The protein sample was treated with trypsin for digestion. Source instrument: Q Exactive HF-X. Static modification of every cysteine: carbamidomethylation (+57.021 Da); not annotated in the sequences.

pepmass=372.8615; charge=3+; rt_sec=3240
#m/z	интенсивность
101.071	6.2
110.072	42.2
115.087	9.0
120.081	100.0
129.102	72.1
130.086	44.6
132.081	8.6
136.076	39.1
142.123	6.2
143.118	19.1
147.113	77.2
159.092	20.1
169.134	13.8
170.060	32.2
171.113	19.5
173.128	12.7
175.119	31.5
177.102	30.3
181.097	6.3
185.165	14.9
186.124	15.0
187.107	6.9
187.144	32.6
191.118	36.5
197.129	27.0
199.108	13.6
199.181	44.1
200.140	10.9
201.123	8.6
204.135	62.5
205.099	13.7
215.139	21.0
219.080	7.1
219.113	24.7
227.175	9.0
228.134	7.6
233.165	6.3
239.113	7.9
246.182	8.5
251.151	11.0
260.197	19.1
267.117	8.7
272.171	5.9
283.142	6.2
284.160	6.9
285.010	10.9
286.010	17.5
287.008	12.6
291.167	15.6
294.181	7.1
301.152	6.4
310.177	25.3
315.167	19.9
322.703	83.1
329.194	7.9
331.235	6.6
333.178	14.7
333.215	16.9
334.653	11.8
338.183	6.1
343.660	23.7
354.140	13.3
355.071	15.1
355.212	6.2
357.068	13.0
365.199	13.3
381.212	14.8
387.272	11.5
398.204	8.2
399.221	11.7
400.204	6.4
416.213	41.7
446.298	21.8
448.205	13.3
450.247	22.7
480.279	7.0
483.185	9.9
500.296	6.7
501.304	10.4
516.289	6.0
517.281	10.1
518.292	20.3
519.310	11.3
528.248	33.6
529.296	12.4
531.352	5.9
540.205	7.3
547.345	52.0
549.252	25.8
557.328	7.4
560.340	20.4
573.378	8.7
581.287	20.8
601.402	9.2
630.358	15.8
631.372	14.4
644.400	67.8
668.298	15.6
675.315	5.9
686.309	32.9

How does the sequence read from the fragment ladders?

Precursor at m/z 372.8615 and 3+, hence neutral mass 1115.563 Da.

Reading from the C-terminal end, the y series starts at water plus a proton (19.018):
y1 147.113: +128.095 = K
y2 204.135: +57.022 = G
y3 333.178: +129.043 = E
y4 448.205: +115.027 = D
y5 549.252: +101.047 = T
y6 686.309: +137.057 = H
Last y -> MH+ (whole peptide): 430.26 = an unresolved gap

What the steps support is <gap 430.26>HTDEGK; they leave the rest open.

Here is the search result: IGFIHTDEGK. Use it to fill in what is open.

The gap of 430.26 is IGFI, calculated 430.258.
Whole peptide: calculated 1115.561 Da, measured 1115.563.

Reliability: 99%
Annotation: 110.072 = imm H, 120.081 = imm F, 129.102 = y1-H2O, 130.086 = y1-NH3, 143.118 = a2, 147.113 = y1, 171.113 = b2, 186.124 = y2-H2O, 187.107 = y2-NH3, 204.135 = y2, 315.167 = y3-H2O, 333.178 = y3, 334.653 = y6-H2O++, 343.660 = y6++, 354.140 = internal-HTD, 400.204 = y7++, 448.205 = y4, 483.185 = internal-HTDE, 549.252 = y5, 668.298 = y6-H2O, 686.309 = y6